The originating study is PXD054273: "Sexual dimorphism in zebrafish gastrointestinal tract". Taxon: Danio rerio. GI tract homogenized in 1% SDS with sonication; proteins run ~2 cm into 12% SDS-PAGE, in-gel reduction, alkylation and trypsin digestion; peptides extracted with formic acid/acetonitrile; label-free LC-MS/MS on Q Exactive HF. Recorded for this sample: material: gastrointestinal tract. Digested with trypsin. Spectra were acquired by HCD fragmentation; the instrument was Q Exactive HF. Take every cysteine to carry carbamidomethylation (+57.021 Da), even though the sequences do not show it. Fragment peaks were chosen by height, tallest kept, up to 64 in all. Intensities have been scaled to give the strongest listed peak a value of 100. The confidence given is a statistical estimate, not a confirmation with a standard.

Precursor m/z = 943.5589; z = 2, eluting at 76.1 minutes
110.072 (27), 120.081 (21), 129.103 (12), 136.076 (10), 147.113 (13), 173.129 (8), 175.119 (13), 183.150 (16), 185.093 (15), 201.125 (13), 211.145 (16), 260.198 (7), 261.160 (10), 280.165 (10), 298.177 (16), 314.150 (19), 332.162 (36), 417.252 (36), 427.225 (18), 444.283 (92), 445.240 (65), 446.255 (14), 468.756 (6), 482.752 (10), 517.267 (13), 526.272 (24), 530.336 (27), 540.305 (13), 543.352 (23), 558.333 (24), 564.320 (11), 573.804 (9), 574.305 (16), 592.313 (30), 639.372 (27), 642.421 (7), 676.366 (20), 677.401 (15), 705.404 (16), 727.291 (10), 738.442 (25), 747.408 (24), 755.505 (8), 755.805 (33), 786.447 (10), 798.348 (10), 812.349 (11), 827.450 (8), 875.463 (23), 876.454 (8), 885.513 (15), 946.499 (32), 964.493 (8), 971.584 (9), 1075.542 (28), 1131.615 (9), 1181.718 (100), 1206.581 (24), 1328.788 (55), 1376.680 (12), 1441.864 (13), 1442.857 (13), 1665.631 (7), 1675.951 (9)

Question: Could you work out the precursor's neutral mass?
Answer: Mass (neutral) 1885.103 Da, computed as (m/z − 1.00728) × 2.

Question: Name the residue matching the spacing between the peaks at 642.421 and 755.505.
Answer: Between the peaks lies a gap of 113.084, matching leucine or isoleucine (L/I), for which the residue mass is 113.084.

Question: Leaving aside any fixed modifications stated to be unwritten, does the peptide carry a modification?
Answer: Modifications to report: none.

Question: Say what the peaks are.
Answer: y1+ = 147.113; y2+ = 260.198; y4+ = 444.283; y5+ = 543.352; y6+ = 642.421; y7+ = 755.505; y9+ = 971.584; y11+ = 1181.718; y12+ = 1328.788; y13+ = 1441.864; b2+ = 211.145; b3+ = 298.177; b5+ = 558.333; b6+ = 705.404; b10+ = 1131.615; y1-H2O+ = 129.103; b3-H2O+ = 280.165; a2+ = 183.150; a5+ = 530.336; a6+ = 677.401; int. SI-CO = 173.129; int. PS = 185.093; int. SI = 201.125; int. FI = 261.160; int. PSF-H2O = 314.150; int. PSF = 332.162; int. PLTDL = 540.305; int. PSFIF = 592.313; int. PLTDLV = 639.372; F immonium = 120.081; y13+ M+1 = 1442.857

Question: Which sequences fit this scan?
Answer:
1. IPSFIFPLTDLVVPSIK - 0.99

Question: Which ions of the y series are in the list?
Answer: y1, y2, y4, y5, y6, y7, y9, y11, y12 and y13.

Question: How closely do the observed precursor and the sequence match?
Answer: The calculated value is m/z 943.5555, and the resulting error is +3.6 ppm.

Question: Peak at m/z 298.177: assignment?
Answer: The peak at m/z 298.177 is assigned to b3+, which represents the first 3 residues (IPS), charge 1+.

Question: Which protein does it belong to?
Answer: Apolipoprotein Bb, tandem duplicate 1 isoform X1 (apobb.1, A0A8M2B7H0), residues 2429 to 2445.